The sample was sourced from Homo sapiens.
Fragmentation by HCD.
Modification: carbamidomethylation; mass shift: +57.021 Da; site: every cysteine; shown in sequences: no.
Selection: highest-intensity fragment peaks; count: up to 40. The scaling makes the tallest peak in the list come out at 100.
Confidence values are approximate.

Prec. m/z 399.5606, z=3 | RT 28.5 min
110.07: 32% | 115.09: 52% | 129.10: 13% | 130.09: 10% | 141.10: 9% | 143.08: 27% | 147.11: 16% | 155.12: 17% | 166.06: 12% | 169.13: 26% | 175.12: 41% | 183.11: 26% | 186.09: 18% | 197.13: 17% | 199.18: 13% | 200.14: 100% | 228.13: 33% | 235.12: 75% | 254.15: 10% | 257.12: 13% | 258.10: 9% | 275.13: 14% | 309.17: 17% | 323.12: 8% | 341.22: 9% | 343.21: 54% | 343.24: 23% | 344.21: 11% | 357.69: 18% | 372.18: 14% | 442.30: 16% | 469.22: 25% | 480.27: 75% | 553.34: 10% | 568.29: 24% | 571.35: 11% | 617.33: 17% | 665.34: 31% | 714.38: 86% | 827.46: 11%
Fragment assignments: y1 (175.12) | y3 (343.21) | y4 (480.27) | y5 (617.33) | y5 2+ (309.17) | y6 (714.38) | y6 2+ (357.69) | y7 (827.46) | b2 (143.08) | b3 (257.12) | a2 (115.09) | AN internal (186.09) | NI-CO internal (200.14) | NI internal (228.13) | PH internal (235.12) | HH internal (275.13) | NIL internal (341.22) | PHH internal (372.18) | immonium H (110.07)
Best candidate: AANILPHHPAR
Conf.: 0.99
Precursor mass error: +2.1 ppm | Share of listed intensity explained: 68% | Backbone bonds with an ion: 8 of 10 | Protein match: Acid-sensing ion channel 1 (ASIC1, P78348) | Residues the ladder does not order: P9-A10